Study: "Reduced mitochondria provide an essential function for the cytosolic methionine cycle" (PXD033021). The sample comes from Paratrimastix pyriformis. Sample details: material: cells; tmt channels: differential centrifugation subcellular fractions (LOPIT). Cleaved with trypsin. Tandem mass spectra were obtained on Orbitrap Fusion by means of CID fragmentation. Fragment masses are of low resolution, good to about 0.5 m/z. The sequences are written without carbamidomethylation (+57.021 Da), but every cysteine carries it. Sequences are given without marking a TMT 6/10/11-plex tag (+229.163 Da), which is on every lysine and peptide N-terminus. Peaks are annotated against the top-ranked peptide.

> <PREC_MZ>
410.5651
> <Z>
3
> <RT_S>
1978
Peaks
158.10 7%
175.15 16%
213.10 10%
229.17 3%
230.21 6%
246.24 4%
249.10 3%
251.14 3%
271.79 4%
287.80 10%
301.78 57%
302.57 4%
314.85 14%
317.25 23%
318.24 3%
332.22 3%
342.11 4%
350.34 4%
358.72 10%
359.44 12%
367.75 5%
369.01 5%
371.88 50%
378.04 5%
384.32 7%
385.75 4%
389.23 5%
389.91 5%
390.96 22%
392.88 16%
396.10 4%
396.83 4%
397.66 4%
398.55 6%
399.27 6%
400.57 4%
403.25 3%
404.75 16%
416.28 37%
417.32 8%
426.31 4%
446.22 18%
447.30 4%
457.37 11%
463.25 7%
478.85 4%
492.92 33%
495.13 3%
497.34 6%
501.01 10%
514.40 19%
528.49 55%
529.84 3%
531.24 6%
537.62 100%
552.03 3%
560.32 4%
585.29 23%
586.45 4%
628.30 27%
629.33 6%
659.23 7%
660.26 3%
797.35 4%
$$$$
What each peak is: 175.15 -> y1 | 246.24 -> y2 | 416.28 -> y4 | 531.24 -> y5 | 628.30 -> y6 | 314.85 -> y6++ | 392.88 -> y7++ | 446.22 -> b2 | 301.78 -> b3++ | 350.34 -> b4++ | 492.92 -> b7++ | 528.49 -> b8++ | 158.10 -> y1-NH3 | 229.17 -> y2-NH3 | 585.29 -> b3-NH3 | 317.25 -> y3 or b1 | 457.37 -> y8++ or b6++ | 404.75 -> prec-H2O+++ | 417.32 -> y4 13C | 447.30 -> b2 13C | 586.45 -> b3-NH3 13C | 629.33 -> y6 13C
Proposed peptide: SERPDVAAR [0.99]
Elemental formula: C48[13C]4H89N16[15N]O17 | Theoretical neutral mass: 1228.6727 Da | Share of listed intensity explained: 51% | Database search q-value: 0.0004 | Taxon: Paratrimastix pyriformis | Neutral mass: 1228.673 Da | Order not fixed by the main ion series: S1-E2, V6-A7